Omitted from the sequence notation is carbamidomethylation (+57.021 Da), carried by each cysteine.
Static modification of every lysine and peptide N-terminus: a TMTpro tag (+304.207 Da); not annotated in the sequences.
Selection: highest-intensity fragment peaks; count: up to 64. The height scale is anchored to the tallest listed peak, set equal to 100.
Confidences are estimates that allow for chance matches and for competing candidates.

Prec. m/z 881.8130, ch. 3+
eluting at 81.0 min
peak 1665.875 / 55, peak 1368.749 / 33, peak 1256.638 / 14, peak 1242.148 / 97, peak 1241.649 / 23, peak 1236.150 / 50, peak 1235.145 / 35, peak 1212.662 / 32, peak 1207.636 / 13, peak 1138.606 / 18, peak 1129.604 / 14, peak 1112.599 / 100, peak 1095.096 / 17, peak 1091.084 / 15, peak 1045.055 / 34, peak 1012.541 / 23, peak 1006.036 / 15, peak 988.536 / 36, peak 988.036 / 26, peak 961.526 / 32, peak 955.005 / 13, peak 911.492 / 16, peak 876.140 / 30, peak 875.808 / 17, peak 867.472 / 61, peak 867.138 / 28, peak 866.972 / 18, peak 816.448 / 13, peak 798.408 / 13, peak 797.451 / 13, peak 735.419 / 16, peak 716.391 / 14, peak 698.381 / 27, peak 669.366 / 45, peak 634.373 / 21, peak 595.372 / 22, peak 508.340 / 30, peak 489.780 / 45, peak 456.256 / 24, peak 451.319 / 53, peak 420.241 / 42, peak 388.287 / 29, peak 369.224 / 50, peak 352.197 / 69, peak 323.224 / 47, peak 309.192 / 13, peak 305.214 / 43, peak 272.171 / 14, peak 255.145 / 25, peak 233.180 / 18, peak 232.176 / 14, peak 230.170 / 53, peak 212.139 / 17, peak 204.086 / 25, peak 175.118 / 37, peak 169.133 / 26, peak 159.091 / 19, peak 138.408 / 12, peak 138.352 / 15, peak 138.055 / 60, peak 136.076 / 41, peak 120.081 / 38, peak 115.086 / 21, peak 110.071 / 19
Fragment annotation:
175.12 → y1 +R
272.17 → y2 +P
369.22 → y3 +P
456.26 → y4 +S
669.37 → y6 +NV
798.41 → y7 +E
911.49 → y8 +L
1012.54 → y9 +T
1212.66 → y11 +VT
1368.75 → y13 +GV
1665.88 → y16 +PAQ(deam)
955.01 → y18²⁺ +SR
1112.60 → y21²⁺ +TLT
420.24 → b1 +D
634.37 → b3 +TL
735.42 → b4 +T
489.78 → b6²⁺ +SR
716.39 → b11²⁺
816.45 → b13²⁺ +VT
866.97 → b14²⁺ +T
988.04 → b16²⁺ +LE
1045.06 → b17²⁺ +N
255.15 → y2-NH3
352.20 → y3-NH3
961.53 → b6-NH3
875.81 → prec-H2O³⁺
876.14 → prec-NH3³⁺
305.21 → cleaved tag
988.54 → b16²⁺ isotope
Best hit: DTLTSRPAQ(deam)GVVTTLENVSPPR - probable
Elemental formula: C107[13C]7H192N30[15N]2O39
Monoisotopic mass: 2642.4200 Da
Error: -1.1 ppm
Share of listed intensity explained: 48%
Bonds covered: 15 of 21
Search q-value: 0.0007
Protein match: Fibronectin (FN1, P02751)
Residues: 1888-1909
Measured neutral mass: 2642.417 Da

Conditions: The sample material stems from Homo sapiens. Proteolysis was carried out with trypsin. Fragmentation: HCD; instrument: Orbitrap Exploris 480.